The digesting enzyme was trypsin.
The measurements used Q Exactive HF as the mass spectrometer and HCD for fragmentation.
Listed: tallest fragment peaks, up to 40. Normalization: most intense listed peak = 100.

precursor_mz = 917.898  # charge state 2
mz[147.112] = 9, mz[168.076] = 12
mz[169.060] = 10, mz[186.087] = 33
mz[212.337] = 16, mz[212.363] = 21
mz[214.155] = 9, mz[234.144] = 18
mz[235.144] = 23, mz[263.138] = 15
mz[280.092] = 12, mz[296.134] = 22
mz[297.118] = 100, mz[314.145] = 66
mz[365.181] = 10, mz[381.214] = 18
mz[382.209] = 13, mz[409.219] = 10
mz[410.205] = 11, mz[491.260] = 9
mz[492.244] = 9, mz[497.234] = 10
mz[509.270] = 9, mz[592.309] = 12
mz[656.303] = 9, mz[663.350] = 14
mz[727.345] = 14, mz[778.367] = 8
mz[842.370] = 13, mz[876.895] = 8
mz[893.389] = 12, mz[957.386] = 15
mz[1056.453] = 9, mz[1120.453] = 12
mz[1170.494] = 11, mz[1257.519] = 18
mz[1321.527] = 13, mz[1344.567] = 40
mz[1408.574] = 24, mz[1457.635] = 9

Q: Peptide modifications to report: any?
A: The answer is yes: oxidation on M12.

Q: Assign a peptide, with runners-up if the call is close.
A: QGQISSNYDDAM(ox)QFSK
Conf.: firm, 99%

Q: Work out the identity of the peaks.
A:
y1: 147.112
b2-H2O: 168.076
b2-NH3: 169.060
b2: 186.087
y2: 234.144
b3-H2O: 296.134
b3-NH3: 297.118
b3: 314.145
y3: 381.214
b4-H2O: 409.219
b4-NH3: 410.205
y4-H2O: 491.260
y4-NH3: 492.244
b5-NH3: 497.234
y4: 509.270
y5-CH4SO: 592.309
y5: 656.303
y6: 727.345
y7-CH4SO: 778.367
y7: 842.370
y8: 957.386
y9-CH4SO: 1056.453
y9: 1120.453
y11: 1321.527
y12-CH4SO: 1344.567
y12: 1408.574

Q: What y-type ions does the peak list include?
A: y1, y2, y3, y4, y5, y6, y7, y8, y9, y11 and y12.

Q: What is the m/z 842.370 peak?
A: m/z 842.370 is due to y7, that is, the last 7 residues (DAMQFSK), charge 1+.

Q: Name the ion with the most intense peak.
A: m/z 297.118 is due to b3-NH3, that is, the first 3 residues (QGQ), charge 1+ after loss of ammonia.

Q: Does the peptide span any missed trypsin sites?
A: Zero missed sites.